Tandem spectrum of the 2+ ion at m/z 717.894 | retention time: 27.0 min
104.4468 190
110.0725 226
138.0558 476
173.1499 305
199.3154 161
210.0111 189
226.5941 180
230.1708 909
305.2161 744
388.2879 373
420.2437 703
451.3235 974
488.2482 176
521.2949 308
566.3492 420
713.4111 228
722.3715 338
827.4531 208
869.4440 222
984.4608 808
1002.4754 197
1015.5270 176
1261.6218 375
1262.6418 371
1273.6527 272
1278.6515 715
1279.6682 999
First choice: [TMTpro]-DTSNFDK[TMTpro]
Confidence: near certain, 99%
Competing matches: nothing close
Formula: C50[13C]14H101N11[15N]4O21; Calculated monoisotopic mass: 1433.7648 Da; Intensity explained: 46%; Observed mass: 1433.773 Da; Order not fixed by the main ion series: none
Annotation: 305.2161: intact tag, 420.2437: b1, 451.3235: y1, 521.2949: b2, 566.3492: y2, 713.4111: y3, 722.3715: b4, 827.4531: y4, 869.4440: b5, 984.4608: b6, 1015.5270: y6

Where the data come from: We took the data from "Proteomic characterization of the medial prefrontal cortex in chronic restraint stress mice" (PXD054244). The sample comes from Mus musculus. Protease for the digest: trypsin. Note that the instrument was Orbitrap Fusion Lumos.